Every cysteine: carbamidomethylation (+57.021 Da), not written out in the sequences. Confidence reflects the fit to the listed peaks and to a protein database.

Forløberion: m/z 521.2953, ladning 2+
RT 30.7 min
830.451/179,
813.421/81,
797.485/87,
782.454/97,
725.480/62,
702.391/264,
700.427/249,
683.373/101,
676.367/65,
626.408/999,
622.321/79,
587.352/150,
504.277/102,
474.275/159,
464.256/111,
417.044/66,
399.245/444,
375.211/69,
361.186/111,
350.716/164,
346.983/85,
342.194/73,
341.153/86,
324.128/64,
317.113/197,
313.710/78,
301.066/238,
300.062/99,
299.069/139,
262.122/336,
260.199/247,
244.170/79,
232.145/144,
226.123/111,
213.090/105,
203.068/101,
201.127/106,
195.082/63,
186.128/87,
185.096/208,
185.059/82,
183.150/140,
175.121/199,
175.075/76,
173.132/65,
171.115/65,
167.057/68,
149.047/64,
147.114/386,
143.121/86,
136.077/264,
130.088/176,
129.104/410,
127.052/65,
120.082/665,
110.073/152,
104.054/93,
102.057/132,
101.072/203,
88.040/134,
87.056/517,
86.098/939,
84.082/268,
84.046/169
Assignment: DSNVPQIIR - 95%
Modifications: none | Molecular formula: C44H76N14O15 | Theoretical neutral mass: 1040.5615 Da | Mass error: +14.0 ppm | Matched intensity: 32% | Backbone bonds with an ion: 4 of 8 | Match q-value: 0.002 | Organism: Homo sapiens | Observed mass: 1040.576 Da | Stretches of unproven order: D1-S2, P5-I8
Peaks accounted for: 626.408 = y5, 86.098 = imm(L/I), 87.056 = imm(N), 101.072 = imm(Q), 175.121 = y1, 317.113 = b3, 84.046 = imm(Q-NH3), 88.040 = a1, 203.068 = b2, 185.059 = b2-H2O, 313.710 = y5²⁺, 175.075 = a2, 725.480 = y6

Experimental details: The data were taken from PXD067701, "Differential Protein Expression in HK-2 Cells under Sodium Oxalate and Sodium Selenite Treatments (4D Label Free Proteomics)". In terms of species, the sample is from Homo sapiens. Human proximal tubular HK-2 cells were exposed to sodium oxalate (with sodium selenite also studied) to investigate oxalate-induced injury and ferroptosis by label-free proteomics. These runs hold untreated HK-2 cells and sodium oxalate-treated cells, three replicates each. Sample details: strain: HK-2; material: cells; treatment: sodium oxalate. Digestion: trypsin. The mass spectrometer used was Q Exactive, with HCD as the fragmentation method.